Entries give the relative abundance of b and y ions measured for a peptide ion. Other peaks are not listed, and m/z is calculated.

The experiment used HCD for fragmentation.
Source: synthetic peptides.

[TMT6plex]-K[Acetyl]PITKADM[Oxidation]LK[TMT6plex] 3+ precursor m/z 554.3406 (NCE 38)
peak 200.642 / 3 [b1++]
peak 305.710 / 1 [b3++]
peak 318.701 / 4 [y3++]
peak 356.234 / 18 [b4++]
peak 376.276 / 100 [y1]
peak 400.276 / 69 [b1]
peak 420.281 / 8 [b5++]
peak 455.800 / 26 [b6++]
peak 475.781 / 3 [y6++]
peak 489.360 / 59 [y2]
peak 497.328 / 7 [b2]
peak 513.313 / 26 [b7++]
peak 526.305 / 6 [y7++]
peak 610.413 / 35 [b3]
peak 631.373 / 6 [y9++]
peak 636.395 / 16 [y3]
peak 711.460 / 28 [b4]
peak 751.422 / 20 [y4]
peak 822.459 / 15 [y5]
peak 839.555 / 6 [b5]
peak 910.592 / 2 [b6]
peak 950.554 / 3 [y6]
peak 1025.619 / 2 [b7]

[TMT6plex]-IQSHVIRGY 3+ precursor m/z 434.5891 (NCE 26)
peak 182.081 / 3 [y1]
peak 239.103 / 2 [y2]
peak 343.254 / 9 [b1]
peak 348.206 / 44 [b4++]
peak 372.711 / 15 [y6++]
peak 395.204 / 5 [y3]
peak 397.740 / 11 [b5++]
peak 416.227 / 4 [y7++]
peak 471.313 / 25 [b2]
peak 508.288 / 71 [y4]
peak 558.345 / 51 [b3]
peak 607.356 / 100 [y5]
peak 695.404 / 14 [b4]
peak 744.415 / 13 [y6]
peak 831.447 / 8 [y7]
peak 959.506 / 2 [y8]

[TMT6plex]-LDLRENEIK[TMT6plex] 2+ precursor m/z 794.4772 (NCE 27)
peak 343.254 / 3 [b1]
peak 376.276 / 19 [y1]
peak 458.281 / 21 [b2]
peak 489.360 / 12 [y2]
peak 509.298 / 4 [y6++]
peak 550.301 / 4 [b7++]
peak 565.840 / 100 [y7++]
peak 571.365 / 2 [b3]
peak 606.843 / 2 [b8++]
peak 618.402 / 2 [y3]
peak 623.354 / 6 [y8++]
peak 727.466 / 4 [b4]
peak 732.445 / 6 [y4]
peak 856.509 / 2 [b5]
peak 861.488 / 8 [y5]
peak 970.552 / 2 [b6]
peak 1099.594 / 14 [b7]
peak 1130.673 / 15 [y7]
peak 1212.679 / 5 [b8]
peak 1245.700 / 3 [y8]

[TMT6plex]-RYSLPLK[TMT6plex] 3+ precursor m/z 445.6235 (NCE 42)
peak 193.639 / 22 [b1++]
peak 275.171 / 10 [b2++]
peak 293.710 / 11 [y3++]
peak 318.687 / 40 [b3++]
peak 375.229 / 8 [b4++]
peak 376.276 / 100 [y1]
peak 386.271 / 12 [b1]
peak 423.755 / 19 [b5++]
peak 480.297 / 3 [b6++]
peak 489.360 / 64 [y2]
peak 549.335 / 3 [b2]
peak 586.413 / 59 [y3]
peak 636.367 / 12 [b3]
peak 699.497 / 2 [y4]
peak 749.451 / 8 [b4]
peak 786.529 / 1 [y5]
peak 846.503 / 1 [b5]
peak 949.592 / 1 [y6]
peak 959.588 / 2 [b6]

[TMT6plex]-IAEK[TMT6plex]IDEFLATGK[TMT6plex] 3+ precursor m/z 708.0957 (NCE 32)
peak 433.297 / 12 [y2]
peak 534.345 / 25 [y3]
peak 564.855 / 100 [b6++]
peak 605.382 / 38 [y4]
peak 629.376 / 25 [b7++]
peak 702.911 / 38 [b8++]
peak 718.466 / 12 [y5]
peak 759.453 / 38 [b9++]
peak 794.971 / 38 [b10++]
peak 890.516 / 25 [y12++]
peak 994.577 / 25 [y7]

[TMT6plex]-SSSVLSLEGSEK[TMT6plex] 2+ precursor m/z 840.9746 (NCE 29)
peak 376.276 / 50 [y1]
peak 590.335 / 100 [b4]
peak 649.372 / 100 [y4]
peak 703.419 / 100 [b5]
peak 778.414 / 50 [y5]
peak 790.451 / 50 [b6]
peak 978.531 / 100 [y7]
peak 1032.578 / 100 [b8]
peak 1091.615 / 100 [y8]

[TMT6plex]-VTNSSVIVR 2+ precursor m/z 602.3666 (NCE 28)
peak 175.119 / 100 [y1]
peak 274.187 / 6 [y2]
peak 329.239 / 58 [b1]
peak 387.271 / 4 [y3]
peak 430.286 / 9 [b2]
peak 486.340 / 3 [y4]
peak 544.329 / 5 [b3]
peak 573.372 / 4 [y5]
peak 718.393 / 12 [b5]
peak 774.447 / 7 [y7]
peak 817.462 / 34 [b6]
peak 875.495 / 38 [y8]
peak 930.546 / 28 [b7]
peak 1029.614 / 24 [b8]

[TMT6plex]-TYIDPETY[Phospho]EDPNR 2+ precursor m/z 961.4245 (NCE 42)
peak 175.119 / 29 [y1]
peak 289.162 / 2 [y2]
peak 331.218 / 25 [b1]
peak 386.215 / 100 [y3]
peak 494.281 / 21 [b2]
peak 501.242 / 2 [y4]
peak 607.365 / 6 [b3]
peak 722.392 / 27 [b4]
peak 948.488 / 1 [b6]
peak 974.362 / 1 [y7]
peak 1200.457 / 5 [y9]

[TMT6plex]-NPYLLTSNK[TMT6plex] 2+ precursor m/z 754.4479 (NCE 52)
peak 344.213 / 100 [b1]
peak 376.276 / 14 [y1]
peak 441.266 / 25 [b2]
peak 490.319 / 6 [y2]
peak 577.351 / 10 [y3]
peak 604.329 / 18 [b3]
peak 678.398 / 5 [y4]
peak 717.413 / 4 [b4]
peak 791.482 / 2 [y5]

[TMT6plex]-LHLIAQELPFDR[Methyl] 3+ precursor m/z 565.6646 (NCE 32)
peak 189.135 / 25 [y1]
peak 240.660 / 15 [b2++]
peak 274.645 / 16 [y4++]
peak 297.202 / 44 [b3++]
peak 304.162 / 3 [y2]
peak 331.187 / 2 [y5++]
peak 343.254 / 10 [b1]
peak 353.744 / 27 [b4++]
peak 389.263 / 29 [b5++]
peak 451.230 / 12 [y3]
peak 453.292 / 31 [b6++]
peak 480.313 / 81 [b2]
peak 517.813 / 42 [b7++]
peak 548.283 / 100 [y4]
peak 574.355 / 7 [b8++]
peak 593.397 / 68 [b3]
peak 661.367 / 27 [y5]
peak 706.481 / 27 [b4]
peak 777.518 / 16 [b5]
peak 790.409 / 30 [y6]
peak 918.468 / 17 [y7]
peak 989.505 / 36 [y8]
peak 1034.620 / 6 [b7]
peak 1102.589 / 4 [y9]

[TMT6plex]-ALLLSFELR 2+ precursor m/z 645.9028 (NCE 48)
peak 175.119 / 100 [y1]
peak 288.203 / 80 [y2]
peak 301.207 / 70 [b1]
peak 414.291 / 89 [b2]
peak 417.246 / 5 [y3]
peak 527.375 / 88 [b3]
peak 564.314 / 3 [y4]
peak 640.460 / 42 [b4]
peak 651.346 / 8 [y5]
peak 727.492 / 33 [b5]
peak 764.430 / 6 [y6]
peak 874.560 / 3 [b6]
peak 877.514 / 4 [y7]
peak 990.598 / 8 [y8]

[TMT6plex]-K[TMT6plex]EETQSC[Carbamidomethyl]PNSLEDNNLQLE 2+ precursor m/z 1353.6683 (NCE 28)
peak 148.060 / 2 [y1]
peak 261.145 / 1 [y2]
peak 389.203 / 8 [y3]
peak 502.287 / 2 [y4]
peak 587.428 / 7 [b1]
peak 616.330 / 2 [y5]
peak 716.471 / 6 [b2]
peak 730.373 / 6 [y6]
peak 766.893 / 3 [b9++]
peak 810.409 / 7 [b10++]
peak 845.513 / 9 [b3]
peak 866.951 / 7 [b11++]
peak 931.472 / 18 [b12++]
peak 946.561 / 7 [b4]
peak 974.443 / 5 [y8]
peak 988.985 / 50 [b13++]
peak 1046.007 / 14 [b14++]
peak 1074.620 / 14 [b5]
peak 1087.527 / 2 [y9]
peak 1103.028 / 51 [b15++]
peak 1159.570 / 72 [b16++]
peak 1161.652 / 12 [b6]
peak 1174.559 / 2 [y10]
peak 1223.600 / 100 [b17++]
peak 1280.142 / 68 [b18++]
peak 1321.682 / 29 [b7]
peak 1385.654 / 13 [y12]
peak 1532.778 / 5 [b9]
peak 1545.685 / 1 [y13]
peak 1619.810 / 2 [b10]
peak 1732.894 / 4 [b11]
peak 1861.937 / 2 [b12]
peak 1976.964 / 2 [b13]

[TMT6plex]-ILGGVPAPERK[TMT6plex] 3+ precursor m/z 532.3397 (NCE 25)
peak 266.692 / 38 [y2++]
peak 343.254 / 36 [b1]
peak 376.276 / 13 [y1]
peak 379.740 / 6 [y4++]
peak 456.338 / 14 [b2]
peak 463.785 / 21 [y6++]
peak 513.319 / 24 [y7++]
peak 570.340 / 40 [y9++]
peak 610.372 / 18 [b10++]
peak 626.882 / 100 [y10++]
peak 669.450 / 52 [b5]
peak 758.472 / 7 [y4]
peak 837.540 / 18 [b7]
peak 926.562 / 6 [y6]
peak 1063.635 / 14 [b9]

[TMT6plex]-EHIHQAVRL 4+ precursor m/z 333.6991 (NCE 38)
peak 132.102 / 3 [y1]
peak 248.639 / 8 [b2++]
peak 249.476 / 3 [b4+++]
peak 288.203 / 32 [y2]
peak 359.213 / 95 [b1]
peak 362.217 / 3 [y6++]
peak 373.711 / 5 [b4++]
peak 387.271 / 35 [y3]
peak 458.309 / 27 [y4]
peak 496.272 / 100 [b2]
peak 586.367 / 11 [y5]
peak 609.356 / 27 [b3]